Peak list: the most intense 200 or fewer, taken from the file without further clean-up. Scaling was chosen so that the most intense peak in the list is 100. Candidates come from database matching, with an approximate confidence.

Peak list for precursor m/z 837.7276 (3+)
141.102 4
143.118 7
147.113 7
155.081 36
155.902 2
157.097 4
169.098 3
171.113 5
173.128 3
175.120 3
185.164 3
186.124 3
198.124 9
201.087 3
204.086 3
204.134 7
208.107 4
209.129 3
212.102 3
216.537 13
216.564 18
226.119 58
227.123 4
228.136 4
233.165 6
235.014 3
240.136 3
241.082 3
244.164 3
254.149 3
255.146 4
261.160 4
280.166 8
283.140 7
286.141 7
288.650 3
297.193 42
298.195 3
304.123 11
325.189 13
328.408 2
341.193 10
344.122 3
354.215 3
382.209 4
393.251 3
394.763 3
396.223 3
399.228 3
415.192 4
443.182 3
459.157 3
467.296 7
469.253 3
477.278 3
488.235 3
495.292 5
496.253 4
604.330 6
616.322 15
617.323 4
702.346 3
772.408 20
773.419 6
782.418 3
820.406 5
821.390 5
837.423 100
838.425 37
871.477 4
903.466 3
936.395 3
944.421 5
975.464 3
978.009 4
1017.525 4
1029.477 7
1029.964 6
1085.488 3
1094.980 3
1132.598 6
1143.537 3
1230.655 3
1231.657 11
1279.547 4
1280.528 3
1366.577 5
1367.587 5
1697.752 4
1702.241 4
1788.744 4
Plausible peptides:
* GPAVGIDLGTTYSC(+305.07)VGVFQHGK: probable
Mods: glutathionylation on C14
Formula: C108H167N29O36S2
Theoretical neutral mass: 2510.1570 Da
Bonds covered: 15 of 21
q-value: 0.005
Protein: Heat shock cognate 71 kDa protein (HSPA8, P19120)
Protein positions: 4-25
Order not fixed by the main ion series: G1-P2, D7-L8, G9-Y12, G16-V17
What each peak is:
b3 226.119
a4 297.193
b2 155.081
y7 772.408
y5 616.322
b4 325.189
y3 341.193
a3 198.124
internal AV-28 143.118
y2 204.134
a6 467.296
y1 147.113
internal GID 286.141
internal AV 171.113
b6 495.292
y10 1366.577
y10 M+1 1367.587
y14 1788.744
y8 871.477
y5 M+1 617.323
y9 1279.547
internal PA-28 141.102
internal VG 157.097
b3 M+1 227.123
b3-18 208.107
internal AVG 228.136
b5 382.209
y18-17(2+) 1085.488
a5 354.215
y4 469.253
a4 M+1 298.195
y2-18 186.124
y19(2+) 1143.537
internal PA 169.098
b6-18 477.278

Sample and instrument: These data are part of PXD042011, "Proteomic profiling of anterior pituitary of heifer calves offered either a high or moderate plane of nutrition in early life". The analysed material came from Bos taurus. Sample details: material: anterior pituitary; time: 21 weeks of age. The peptides result from digestion with trypsin. Mass spectrometer Q Exactive HF, fragmentation HCD.